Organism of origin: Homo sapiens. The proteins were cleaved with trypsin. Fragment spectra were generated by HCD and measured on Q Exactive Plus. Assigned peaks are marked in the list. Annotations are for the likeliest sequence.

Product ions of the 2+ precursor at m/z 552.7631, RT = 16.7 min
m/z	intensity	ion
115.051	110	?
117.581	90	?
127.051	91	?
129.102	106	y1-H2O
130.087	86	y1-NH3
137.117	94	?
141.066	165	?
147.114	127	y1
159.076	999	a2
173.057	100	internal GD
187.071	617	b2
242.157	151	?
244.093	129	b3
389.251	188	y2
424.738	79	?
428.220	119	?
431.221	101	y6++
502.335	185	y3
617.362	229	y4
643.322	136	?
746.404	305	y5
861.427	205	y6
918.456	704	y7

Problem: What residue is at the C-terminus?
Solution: The residue is lysine (K).

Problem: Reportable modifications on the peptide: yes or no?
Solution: Yes, namely a diglycine remnant of ubiquitin on K8.

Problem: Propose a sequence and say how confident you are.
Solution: DAGDEDLK[GG]K (99%)

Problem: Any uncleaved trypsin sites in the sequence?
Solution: No missed cleavages.

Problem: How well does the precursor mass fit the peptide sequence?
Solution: The deviation from the calculated m/z of 552.7620 is +2.0 ppm.